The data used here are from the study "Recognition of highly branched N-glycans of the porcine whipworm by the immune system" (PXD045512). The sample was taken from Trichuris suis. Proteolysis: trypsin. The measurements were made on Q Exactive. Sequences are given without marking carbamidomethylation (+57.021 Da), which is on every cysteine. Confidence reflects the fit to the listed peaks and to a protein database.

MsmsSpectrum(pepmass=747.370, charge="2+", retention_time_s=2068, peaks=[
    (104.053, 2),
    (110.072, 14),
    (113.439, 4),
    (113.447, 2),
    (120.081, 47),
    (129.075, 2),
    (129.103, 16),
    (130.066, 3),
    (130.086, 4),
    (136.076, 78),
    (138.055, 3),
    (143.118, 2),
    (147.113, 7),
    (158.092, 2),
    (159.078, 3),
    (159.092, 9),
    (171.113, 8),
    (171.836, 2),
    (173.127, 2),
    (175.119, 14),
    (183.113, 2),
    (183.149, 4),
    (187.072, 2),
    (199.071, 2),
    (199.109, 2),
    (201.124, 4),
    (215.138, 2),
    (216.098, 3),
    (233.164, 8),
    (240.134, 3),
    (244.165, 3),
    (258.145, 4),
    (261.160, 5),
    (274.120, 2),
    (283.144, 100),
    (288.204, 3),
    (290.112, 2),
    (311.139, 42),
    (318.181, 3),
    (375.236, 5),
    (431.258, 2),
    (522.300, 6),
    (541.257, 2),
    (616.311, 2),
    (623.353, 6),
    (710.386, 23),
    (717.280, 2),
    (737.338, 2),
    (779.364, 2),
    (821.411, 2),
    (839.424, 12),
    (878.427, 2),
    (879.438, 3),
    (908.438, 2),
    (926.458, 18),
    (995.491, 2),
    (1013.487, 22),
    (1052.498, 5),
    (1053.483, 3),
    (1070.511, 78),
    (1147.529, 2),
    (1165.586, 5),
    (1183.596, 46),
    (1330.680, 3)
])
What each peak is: 283.14 (a2) | 136.08 (imm(Y)) | 1070.51 (y10) | 120.08 (imm(F)) | 1183.60 (y11) | 311.14 (b2) | 710.39 (y6) | 1013.49 (y9) | 926.46 (y8) | 175.12 (y1) | 839.42 (y7) | 233.16 (internal FL-28) | 171.11 (internal LG) | 522.30 (y4) | 623.35 (y5) | 1052.50 (y10-18) | 261.16 (internal FL) | 375.24 (y3) | 1165.59 (y11-18) | 258.15 (internal LGS) | 201.12 (internal SL) | 1053.48 (y10-17) | 318.18 (internal FLG) | 288.20 (y2) | 240.13 (internal LGS-18) | 143.12 (internal LG-28) | 908.44 (y8-18) | 821.41 (y7-18) | 173.13 (internal SL-28) | 995.49 (y9-18) | 158.09 (y1-17) | 183.11 (internal SL-18)
Proposed sequence: YFLGSSESTFSLR
How sure: near certain
Modified residues: none
Intensity explained: 83%
Backbone bonds with an ion: 11 of 12
Measured neutral mass: 1492.725 Da
Residues the ladder does not order: Y1-F2